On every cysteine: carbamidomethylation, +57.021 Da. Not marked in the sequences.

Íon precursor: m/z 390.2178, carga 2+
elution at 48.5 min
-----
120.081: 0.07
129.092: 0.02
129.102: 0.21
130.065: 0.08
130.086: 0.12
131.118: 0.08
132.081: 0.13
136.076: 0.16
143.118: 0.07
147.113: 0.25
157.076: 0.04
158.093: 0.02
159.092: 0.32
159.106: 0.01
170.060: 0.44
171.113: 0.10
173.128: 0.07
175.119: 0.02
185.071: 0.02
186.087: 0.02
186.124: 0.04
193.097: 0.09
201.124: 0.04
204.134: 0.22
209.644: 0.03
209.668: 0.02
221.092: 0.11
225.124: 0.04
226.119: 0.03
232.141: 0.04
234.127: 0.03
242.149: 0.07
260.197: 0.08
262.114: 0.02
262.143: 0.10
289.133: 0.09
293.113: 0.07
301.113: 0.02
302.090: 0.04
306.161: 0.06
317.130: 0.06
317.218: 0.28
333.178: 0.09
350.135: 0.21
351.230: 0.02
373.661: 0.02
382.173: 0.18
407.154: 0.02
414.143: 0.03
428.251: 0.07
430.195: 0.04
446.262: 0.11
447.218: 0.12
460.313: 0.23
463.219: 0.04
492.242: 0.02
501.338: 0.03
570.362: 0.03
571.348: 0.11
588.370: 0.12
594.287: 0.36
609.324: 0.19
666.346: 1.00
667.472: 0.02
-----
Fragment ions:
y1 +K	147.113
y2 +G	204.134
y3 +L	317.218
y4 +E	446.262
y5 +Y	609.324
y6 +G	666.346
b2 +IG	171.113
b4 +YE	463.219
y1-H2O	129.102
y1-NH3	130.086
y2-H2O	186.124
y4-H2O	428.251
a2	143.118
int. GYE	350.135
immonium Y	136.076
Potential peptides:
#1 IGYELGK - 0.99
Elemental formula: C36H58N8O11; Error: -1.9 ppm; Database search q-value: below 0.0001; From protein: Protein DltD (BSQ49_03775, A0A3S6QSX0); Residues: 250-256; Measured neutral mass: 778.421 Da; Residues the ladder does not order: none

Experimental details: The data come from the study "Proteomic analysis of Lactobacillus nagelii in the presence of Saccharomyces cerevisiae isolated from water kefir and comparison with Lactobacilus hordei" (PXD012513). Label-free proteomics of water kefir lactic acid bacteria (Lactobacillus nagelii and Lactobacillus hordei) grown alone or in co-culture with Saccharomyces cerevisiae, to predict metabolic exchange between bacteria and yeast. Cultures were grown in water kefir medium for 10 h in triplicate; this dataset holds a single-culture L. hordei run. enzyme=trypsin. Spectra were recorded on Q Exactive HF using HCD fragmentation.